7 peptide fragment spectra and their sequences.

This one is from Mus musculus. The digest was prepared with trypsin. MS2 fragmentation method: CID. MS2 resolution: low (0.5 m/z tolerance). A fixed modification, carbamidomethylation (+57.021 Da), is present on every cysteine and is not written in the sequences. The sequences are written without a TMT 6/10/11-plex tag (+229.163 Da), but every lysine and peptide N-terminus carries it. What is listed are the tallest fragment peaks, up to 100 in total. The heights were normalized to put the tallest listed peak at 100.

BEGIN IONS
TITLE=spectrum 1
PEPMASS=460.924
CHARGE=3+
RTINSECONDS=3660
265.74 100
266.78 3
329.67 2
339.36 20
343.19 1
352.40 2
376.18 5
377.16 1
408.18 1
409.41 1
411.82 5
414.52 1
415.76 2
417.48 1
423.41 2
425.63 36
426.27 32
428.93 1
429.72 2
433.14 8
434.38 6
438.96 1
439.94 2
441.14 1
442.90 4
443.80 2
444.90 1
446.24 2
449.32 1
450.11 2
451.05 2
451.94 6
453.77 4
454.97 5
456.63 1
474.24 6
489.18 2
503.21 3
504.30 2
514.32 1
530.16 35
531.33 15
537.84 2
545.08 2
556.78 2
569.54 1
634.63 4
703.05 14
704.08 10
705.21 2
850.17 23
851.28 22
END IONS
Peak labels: 265.74 -> y3²⁺, 425.63 -> b6²⁺, 530.16 -> y3, 850.17 -> b6, 339.36 -> y4²⁺, 531.33 -> y3 isotope, 703.05 -> b5, 433.14 -> y2, 376.18 -> y1, 453.77 -> y7²⁺, 446.24 -> a2, 377.16 -> y1 isotope
Candidate peptides:
#1 EDASAFPGK with an M+1 precursor	98%

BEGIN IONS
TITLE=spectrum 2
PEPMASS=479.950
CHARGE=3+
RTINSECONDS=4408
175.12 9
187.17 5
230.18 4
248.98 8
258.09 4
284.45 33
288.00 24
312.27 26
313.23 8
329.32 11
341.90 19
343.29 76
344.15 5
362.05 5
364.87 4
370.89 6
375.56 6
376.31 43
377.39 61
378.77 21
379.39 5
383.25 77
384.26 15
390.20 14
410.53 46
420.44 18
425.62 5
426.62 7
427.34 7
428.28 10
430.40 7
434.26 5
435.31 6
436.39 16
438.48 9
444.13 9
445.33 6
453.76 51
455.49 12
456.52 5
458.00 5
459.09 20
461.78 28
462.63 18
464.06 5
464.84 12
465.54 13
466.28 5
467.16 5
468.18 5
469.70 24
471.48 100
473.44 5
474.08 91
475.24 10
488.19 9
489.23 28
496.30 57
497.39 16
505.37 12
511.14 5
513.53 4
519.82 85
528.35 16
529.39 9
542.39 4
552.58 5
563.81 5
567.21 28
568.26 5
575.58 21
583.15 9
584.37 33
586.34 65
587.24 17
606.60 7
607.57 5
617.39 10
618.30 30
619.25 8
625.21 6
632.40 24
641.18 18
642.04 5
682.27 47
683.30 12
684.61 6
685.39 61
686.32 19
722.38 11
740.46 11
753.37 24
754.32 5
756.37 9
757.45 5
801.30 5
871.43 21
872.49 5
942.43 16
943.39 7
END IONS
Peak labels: 474.08 -> prec-H2O³⁺, 383.25 -> y3, 586.34 -> b4, 377.39 -> y7²⁺, 685.39 -> b5, 496.30 -> y4, 682.27 -> y6, 567.21 -> y5, 312.27 -> y2, 632.40 -> b11²⁺, 753.37 -> y7, 871.43 -> b7, 378.77 -> b6²⁺, 686.32 -> b5 isotope, 341.90 -> y6²⁺, 587.24 -> b4 isotope, 528.35 -> b9²⁺, 436.39 -> b7²⁺, 497.39 -> y4 isotope, 942.43 -> b8, 384.26 -> y3 isotope, 683.30 -> y6 isotope, 455.49 -> y9²⁺, 329.32 -> b1, 428.28 -> b2, 756.37 -> b6, 175.12 -> y1, 943.39 -> b8 isotope, 563.81 -> b10²⁺, 872.49 -> b7 isotope, 757.45 -> b6 isotope, 754.32 -> y7 isotope
Candidate peptides:
#1 VVTGVAN[Deamidated]ALAHR	99%

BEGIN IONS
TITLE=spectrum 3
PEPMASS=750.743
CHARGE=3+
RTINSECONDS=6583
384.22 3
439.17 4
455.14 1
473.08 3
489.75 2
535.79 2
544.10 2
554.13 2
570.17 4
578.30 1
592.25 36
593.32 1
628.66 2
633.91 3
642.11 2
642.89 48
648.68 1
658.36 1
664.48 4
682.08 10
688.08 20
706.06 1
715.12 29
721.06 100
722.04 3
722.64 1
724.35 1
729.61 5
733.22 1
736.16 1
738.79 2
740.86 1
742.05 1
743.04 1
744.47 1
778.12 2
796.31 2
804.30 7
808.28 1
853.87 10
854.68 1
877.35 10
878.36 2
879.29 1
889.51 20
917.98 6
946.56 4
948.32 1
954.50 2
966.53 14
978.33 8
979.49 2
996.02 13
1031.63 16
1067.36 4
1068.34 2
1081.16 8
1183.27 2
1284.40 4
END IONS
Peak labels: 642.89 -> y8 or b9²⁺, 592.25 -> b8²⁺, 889.51 -> b14²⁺, 1031.63 -> b18²⁺, 966.53 -> y11, 996.02 -> b17²⁺, 853.87 -> b13²⁺, 682.08 -> b10-H2O²⁺, 1081.16 -> b19²⁺, 804.30 -> b12²⁺, 917.98 -> b15²⁺, 1284.40 -> b9, 570.17 -> b3, 946.56 -> b16²⁺, 1067.36 -> y12, 384.22 -> b2, 473.08 -> y6, 738.79 -> b11-H2O²⁺, 544.10 -> y7, 1068.34 -> y12 isotope
Candidate peptides:
#1 GPWPCENLTPLLVAGGVAVA	90%

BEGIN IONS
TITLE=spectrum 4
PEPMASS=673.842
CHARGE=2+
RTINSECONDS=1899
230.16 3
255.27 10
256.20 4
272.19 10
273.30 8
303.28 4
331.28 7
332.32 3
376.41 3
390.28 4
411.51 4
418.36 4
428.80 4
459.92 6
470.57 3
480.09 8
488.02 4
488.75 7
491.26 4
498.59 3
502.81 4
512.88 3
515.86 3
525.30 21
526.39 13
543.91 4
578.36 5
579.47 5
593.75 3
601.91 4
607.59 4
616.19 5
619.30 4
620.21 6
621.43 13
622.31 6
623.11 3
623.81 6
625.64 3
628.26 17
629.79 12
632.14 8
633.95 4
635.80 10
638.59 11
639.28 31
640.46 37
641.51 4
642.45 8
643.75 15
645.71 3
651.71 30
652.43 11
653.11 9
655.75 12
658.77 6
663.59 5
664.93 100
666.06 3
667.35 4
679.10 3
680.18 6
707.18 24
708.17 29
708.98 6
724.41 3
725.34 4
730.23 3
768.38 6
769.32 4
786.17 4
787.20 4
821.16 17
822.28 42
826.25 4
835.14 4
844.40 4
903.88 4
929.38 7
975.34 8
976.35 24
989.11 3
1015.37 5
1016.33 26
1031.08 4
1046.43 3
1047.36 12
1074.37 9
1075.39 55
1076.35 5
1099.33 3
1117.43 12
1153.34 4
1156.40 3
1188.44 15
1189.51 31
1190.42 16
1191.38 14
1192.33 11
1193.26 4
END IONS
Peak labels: 639.28 -> y6, 707.18 -> b4, 525.30 -> y5, 821.16 -> b5, 272.19 -> y2, 1074.37 -> b8, 975.34 -> b7, 331.28 -> b1, 768.38 -> y7, 1015.37 -> y9, 303.28 -> a1, 769.32 -> y7 isotope, 390.28 -> a2
Candidate peptides:
#1 TSCENPGVPR with an M+1 precursor	98%

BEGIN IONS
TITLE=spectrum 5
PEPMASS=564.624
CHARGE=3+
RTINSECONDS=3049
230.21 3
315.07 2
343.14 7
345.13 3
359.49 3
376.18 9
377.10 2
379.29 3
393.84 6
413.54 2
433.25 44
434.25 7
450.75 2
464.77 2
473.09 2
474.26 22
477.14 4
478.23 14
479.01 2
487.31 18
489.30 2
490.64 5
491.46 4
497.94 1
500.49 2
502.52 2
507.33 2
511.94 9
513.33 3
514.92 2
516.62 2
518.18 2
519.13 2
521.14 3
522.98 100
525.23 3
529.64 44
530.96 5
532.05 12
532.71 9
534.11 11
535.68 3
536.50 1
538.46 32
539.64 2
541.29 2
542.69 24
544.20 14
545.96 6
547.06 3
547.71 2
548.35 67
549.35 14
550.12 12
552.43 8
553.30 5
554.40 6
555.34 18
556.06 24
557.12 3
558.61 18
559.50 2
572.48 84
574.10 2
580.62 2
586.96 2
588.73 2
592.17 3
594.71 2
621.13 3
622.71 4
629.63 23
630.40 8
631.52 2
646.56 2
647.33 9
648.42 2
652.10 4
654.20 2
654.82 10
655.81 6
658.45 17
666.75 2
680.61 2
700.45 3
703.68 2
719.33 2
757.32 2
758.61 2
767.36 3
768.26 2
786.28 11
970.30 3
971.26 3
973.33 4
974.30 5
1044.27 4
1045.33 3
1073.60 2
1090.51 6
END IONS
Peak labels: 522.98 -> b8²⁺, 572.48 -> b9²⁺, 548.35 -> y3, 433.25 -> y2, 629.63 -> b10²⁺, 558.61 -> prec-H2O³⁺, 487.31 -> b7²⁺, 658.45 -> b11²⁺, 549.35 -> y3 isotope, 478.23 -> b7-H2O²⁺, 532.05 -> y8²⁺, 647.33 -> y4, 376.18 -> y1, 434.25 -> y2 isotope, 973.33 -> b7, 345.13 -> b1, 757.32 -> b5, 648.42 -> y4 isotope, 377.10 -> y1 isotope
Candidate peptides:
#1 DPGEESEAVDGK with an M+1 precursor	99%

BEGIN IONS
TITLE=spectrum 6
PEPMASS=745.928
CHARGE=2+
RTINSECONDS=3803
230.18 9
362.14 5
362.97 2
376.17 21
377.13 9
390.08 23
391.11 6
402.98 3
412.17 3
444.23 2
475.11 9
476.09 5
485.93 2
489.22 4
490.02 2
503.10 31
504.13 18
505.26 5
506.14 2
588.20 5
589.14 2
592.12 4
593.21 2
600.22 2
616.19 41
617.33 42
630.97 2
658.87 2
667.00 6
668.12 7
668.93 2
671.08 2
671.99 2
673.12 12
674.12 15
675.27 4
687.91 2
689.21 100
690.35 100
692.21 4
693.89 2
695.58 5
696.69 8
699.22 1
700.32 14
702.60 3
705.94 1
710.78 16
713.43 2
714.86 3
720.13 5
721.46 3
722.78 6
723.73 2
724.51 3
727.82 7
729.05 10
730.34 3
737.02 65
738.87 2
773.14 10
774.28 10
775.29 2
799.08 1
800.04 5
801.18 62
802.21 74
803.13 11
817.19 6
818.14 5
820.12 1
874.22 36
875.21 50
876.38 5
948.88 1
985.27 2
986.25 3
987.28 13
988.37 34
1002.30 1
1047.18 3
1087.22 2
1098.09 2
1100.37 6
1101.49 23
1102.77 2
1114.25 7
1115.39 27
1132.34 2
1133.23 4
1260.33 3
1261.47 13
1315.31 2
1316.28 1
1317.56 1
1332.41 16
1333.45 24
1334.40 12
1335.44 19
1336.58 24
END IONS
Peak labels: 689.21 -> y4, 801.18 -> b5, 616.19 -> b3, 874.22 -> y6, 503.10 -> b2, 390.08 -> b1, 376.17 -> y1, 987.28 -> y7, 673.12 -> b4, 475.11 -> a2, 1114.25 -> b8, 1100.37 -> y8, 391.11 -> b1 isotope, 817.19 -> y5, 362.14 -> a1, 588.20 -> a3, 592.12 -> y3, 985.27 -> b7, 671.08 -> y4-H2O
Candidate peptides:
#1 CLLGQPSEK with an M+1 precursor	99%

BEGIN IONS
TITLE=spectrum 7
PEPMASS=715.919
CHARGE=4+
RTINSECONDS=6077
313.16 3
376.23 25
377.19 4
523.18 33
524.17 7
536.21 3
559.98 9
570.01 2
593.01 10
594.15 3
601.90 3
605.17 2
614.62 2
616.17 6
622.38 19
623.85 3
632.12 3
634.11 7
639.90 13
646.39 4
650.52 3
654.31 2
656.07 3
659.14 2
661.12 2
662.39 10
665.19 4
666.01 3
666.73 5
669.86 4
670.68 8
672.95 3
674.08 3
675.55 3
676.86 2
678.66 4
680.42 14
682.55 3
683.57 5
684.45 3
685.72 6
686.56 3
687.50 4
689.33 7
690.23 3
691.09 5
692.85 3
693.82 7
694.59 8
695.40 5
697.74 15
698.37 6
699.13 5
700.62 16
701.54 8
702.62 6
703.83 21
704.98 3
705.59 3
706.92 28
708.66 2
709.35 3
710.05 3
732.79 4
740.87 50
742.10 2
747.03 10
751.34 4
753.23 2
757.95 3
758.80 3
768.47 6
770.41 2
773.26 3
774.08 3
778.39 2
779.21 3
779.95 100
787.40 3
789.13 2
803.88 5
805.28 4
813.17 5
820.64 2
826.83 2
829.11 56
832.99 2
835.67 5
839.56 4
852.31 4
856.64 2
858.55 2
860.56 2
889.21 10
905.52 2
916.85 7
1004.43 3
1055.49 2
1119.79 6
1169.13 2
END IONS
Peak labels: 523.18 -> y2, 376.23 -> y1, 622.38 -> y3, 889.21 -> b16²⁺, 662.39 -> b11²⁺, 524.17 -> y2 isotope, 751.34 -> y4, 377.19 -> y1 isotope
Candidate peptides:
#1 RIIPAVASTNAVIAAVCATEVFK with an M+1 precursor	98%